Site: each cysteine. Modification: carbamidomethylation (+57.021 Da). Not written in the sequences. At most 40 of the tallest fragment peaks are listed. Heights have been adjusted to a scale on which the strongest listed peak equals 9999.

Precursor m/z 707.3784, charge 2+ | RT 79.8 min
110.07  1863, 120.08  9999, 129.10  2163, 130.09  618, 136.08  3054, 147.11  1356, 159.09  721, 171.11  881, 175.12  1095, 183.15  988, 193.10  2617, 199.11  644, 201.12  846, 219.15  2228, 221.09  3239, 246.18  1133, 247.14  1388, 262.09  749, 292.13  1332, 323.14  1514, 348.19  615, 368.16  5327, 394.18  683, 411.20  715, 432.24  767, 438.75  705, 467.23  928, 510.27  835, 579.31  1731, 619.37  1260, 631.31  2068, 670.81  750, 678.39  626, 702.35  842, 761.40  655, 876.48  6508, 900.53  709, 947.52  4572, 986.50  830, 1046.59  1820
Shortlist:
1. GYFVAPTVFADVK 0.90
Modifications: none | Theoretical neutral mass: 1412.7340 Da | Cleavages seen: 9 of 12 | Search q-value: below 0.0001 | Protein's organism: Nasonia vitripennis | Precursor neutral mass: 1412.742 Da | Residues whose order the peaks leave open: G1-Y2, P6-T7, A10-D11
Assignments:
110.07  1863 [none], 120.08  9999 [Imm-F], 129.10  2163 [y(1)-H2O], 130.09  618 [y(1)-NH3], 136.08  3054 [Imm-Y], 147.11  1356 [y(1)], 159.09  721 [none], 171.11  881 [internal-VA], 175.12  1095 [none], 183.15  988 [none], 193.10  2617 [a(2)], 199.11  644 [internal-PT], 201.12  846 [internal-TV], 219.15  2228 [internal-FV-CO], 221.09  3239 [b(2)], 246.18  1133 [y(2)], 247.14  1388 [internal-FV], 262.09  749 [none], 292.13  1332 [none], 323.14  1514 [none], 348.19  615 [internal-TVF], 368.16  5327 [b(3)], 394.18  683 [none], 411.20  715 [none], 432.24  767 [y(4)], 438.75  705 [y(8)++], 467.23  928 [b(4)], 510.27  835 [none], 579.31  1731 [y(5)], 619.37  1260 [none], 631.31  2068 [internal-PTVFAD], 670.81  750 [none], 678.39  626 [y(6)], 702.35  842 [none], 761.40  655 [none], 876.48  6508 [y(8)], 900.53  709 [none], 947.52  4572 [y(9)], 986.50  830 [none], 1046.59  1820 [y(10)]

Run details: The material is from Nasonia vitripennis. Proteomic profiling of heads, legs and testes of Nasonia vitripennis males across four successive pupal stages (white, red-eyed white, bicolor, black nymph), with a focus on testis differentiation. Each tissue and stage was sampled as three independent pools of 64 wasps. The peptides result from digestion with trypsin. Instrument = Q Exactive HF.